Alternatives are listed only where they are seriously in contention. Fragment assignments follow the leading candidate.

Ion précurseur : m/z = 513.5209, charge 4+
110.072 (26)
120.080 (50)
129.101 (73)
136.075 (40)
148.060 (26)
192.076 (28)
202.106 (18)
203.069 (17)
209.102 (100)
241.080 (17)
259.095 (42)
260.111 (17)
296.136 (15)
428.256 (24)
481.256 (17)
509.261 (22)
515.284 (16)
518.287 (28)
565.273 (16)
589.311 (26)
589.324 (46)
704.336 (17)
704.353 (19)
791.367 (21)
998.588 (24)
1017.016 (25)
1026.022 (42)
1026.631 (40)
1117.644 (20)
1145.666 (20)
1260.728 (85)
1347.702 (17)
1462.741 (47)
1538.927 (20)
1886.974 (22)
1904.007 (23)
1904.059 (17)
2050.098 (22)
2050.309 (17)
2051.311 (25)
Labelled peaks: y1 148.060 | y4 518.287 | y5 589.324 | y6 704.353 | b2 209.102 | b3 296.136 | b5 481.256 | b9 998.588 | b10 1145.666 | b12 1347.702 | b13 1462.741 | b17 1904.007 | y2-H2O 259.095 | b17-NH3 1886.974 | p-NH3(4+) 509.261 | p(2+) 1026.022 | internal DS 203.069 | internal DAKI 428.256 | immonium H 110.072 | immonium F 120.080 | immonium Y 136.075
Leading candidate: AHSGKIKIYFDSDAKIEE
Estimated confidence: 0.99
Elemental formula: C92H143N23O30; Monoisotopic mass: 2050.0371 Da; Mass error: +8.5 ppm; Matched intensity: 56%; Bond coverage: 9 of 17; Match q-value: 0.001; Source protein: Mucolipin-2 (MCOLN2, Q8IZK6); Position in protein: 256-273; Protein's organism: Homo sapiens; Precursor neutral mass: 2050.054 Da; Order not fixed by the main ion series: A1-H2, G4-K5, I6-Y9, D11-S12, K15-E17

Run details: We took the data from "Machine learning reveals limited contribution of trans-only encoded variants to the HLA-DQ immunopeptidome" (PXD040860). Taxon: Homo sapiens. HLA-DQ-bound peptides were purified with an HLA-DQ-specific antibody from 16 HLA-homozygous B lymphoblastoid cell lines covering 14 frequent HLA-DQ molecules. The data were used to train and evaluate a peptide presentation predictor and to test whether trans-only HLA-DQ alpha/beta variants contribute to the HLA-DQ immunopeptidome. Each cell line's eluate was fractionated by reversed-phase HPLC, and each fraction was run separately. Sample details: run type: fraction series; strain: IHW09061; material: HLA-homozygous B lymphoblastoid cells; medium: RPMI with 15% fetal bovine serum and sodium pyruvate; extract: HLA-DQ-bound peptides (SPVL3 antibody affinity eluate); fraction: RP-HPLC fraction 20. Protease digestion: not performed. The spectra were recorded on TripleTOF 5600.